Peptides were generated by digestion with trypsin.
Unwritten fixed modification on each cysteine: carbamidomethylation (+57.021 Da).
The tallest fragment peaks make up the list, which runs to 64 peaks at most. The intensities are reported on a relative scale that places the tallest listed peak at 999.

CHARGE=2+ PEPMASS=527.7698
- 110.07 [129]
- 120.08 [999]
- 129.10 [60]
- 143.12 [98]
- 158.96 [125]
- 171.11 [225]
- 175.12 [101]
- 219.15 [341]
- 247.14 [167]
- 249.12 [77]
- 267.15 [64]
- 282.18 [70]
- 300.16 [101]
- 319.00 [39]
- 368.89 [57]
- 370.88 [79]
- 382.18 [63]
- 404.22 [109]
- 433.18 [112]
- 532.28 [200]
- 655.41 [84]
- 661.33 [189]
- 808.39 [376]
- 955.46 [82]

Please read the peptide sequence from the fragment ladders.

Neutral mass 1053.525 Da (precursor m/z 527.7698, 2+).

Reading the y ions from the C-terminus, with water plus a proton (19.018) as the start:
y1 175.12: +156.10 = R
y? 404.22: +229.10 = perhaps Q + T (order unknown)
y? 532.28: +128.06 = Q
y? 661.33: +129.05 = E
y? 808.39: +147.06 = F
y? 955.46: +147.07 = F
Subtract the last y ion from the whole peptide (MH+): 99.07 = V

That gives VFFEQ[229.10 Da]R; these steps do not settle the rest.

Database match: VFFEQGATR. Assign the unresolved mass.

229.10 Da is GAT, whose residues add up to 229.106.
Whole peptide: calculated 1053.524 Da, measured 1053.525.

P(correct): 99%
Labelled peaks:
y1 +R	175.12
y4 +GAT	404.22
y5 +Q	532.28
y6 +E	661.33
y7 +F	808.39
y8 +F	955.46
b2 +VF	247.14
a2	219.15
Imm-F	120.08